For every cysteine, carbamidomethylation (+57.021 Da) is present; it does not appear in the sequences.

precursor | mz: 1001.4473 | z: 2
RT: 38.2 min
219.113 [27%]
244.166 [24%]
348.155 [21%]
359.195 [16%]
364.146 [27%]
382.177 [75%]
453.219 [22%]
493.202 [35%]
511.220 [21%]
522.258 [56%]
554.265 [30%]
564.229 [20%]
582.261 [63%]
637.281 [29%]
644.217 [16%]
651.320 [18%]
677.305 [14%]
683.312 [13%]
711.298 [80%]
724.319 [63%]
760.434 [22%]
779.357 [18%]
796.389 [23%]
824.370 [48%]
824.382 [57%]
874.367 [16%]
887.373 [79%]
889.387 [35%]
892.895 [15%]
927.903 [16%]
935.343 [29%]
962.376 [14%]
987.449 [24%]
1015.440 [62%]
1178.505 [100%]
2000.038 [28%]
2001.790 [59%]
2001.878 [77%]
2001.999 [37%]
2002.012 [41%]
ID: FAYAEEIYQYSDYDPK [99%]
Formula: C94H124N18O31
Calculated monoisotopic mass: 2000.8680 Da
Bonds covered: 14 of 15
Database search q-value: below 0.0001
From protein: Glycosyl hydrolase (CCNA_02102, A0A0H3C8Z0)
Protein positions: 179-194
Measured neutral mass: 2000.880 Da
Labelled peaks: 219.113 b2+, 244.166 y2+, 359.195 y3+, 382.177 b3+, 453.219 b4+, 522.258 y4+, 554.265 a5+, 582.261 b5+, 637.281 y5+, 711.298 b6+, 724.319 y6+, 796.389 a7+, 824.382 b7+, 887.373 y7+, 927.903 y15++, 987.449 b8+, 1015.440 y8+, 1178.505 y9+, 2001.878 precursor+

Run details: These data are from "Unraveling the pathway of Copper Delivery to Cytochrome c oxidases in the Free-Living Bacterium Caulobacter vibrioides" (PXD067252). Derived from Caulobacter vibrioides NA1000. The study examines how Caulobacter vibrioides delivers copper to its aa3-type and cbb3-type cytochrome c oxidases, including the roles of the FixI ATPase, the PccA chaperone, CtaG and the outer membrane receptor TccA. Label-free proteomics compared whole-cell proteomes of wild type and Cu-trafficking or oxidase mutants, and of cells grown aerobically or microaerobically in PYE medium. Sample details: strain: NA1000; material: whole cells. Proteins were proteolysed with trypsin. Mass spectrometer used: timsTOF Pro.